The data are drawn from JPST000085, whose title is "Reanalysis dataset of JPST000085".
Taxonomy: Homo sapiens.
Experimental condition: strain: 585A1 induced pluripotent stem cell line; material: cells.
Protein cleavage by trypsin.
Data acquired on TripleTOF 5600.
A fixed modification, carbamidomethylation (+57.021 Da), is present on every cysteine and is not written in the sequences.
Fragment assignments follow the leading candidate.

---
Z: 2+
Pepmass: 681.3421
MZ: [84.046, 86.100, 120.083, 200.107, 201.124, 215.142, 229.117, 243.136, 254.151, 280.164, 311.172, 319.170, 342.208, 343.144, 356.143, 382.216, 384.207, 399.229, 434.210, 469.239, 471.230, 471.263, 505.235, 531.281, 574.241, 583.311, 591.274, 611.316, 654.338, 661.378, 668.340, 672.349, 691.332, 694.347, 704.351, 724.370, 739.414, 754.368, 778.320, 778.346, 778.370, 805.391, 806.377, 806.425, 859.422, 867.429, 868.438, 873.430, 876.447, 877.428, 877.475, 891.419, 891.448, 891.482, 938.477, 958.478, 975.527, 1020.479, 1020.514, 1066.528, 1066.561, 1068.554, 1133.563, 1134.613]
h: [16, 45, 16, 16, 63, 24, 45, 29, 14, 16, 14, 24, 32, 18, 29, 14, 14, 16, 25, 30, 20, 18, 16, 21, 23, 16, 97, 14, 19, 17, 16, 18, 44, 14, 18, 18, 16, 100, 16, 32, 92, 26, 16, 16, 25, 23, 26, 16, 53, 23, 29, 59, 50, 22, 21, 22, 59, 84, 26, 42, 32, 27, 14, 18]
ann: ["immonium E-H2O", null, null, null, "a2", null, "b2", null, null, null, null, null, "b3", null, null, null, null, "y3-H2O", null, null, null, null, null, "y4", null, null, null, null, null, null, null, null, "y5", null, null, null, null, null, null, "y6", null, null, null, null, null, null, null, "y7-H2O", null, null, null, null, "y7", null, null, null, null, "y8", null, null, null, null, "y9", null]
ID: DLLELSCNELR
Confidence in the match: confident, 99%
Mods: only the fixed ones
Elemental formula: C56H96N16O21S
Precursor error: +2.9 ppm
Bond coverage: 6 of 10
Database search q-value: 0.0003
From protein: Cytospin-B (SPECC1, Q5M775)
Residues: 592-602
Observed mass: 1360.670 Da
Order not fixed by the main ion series: D1-L2, N8-R11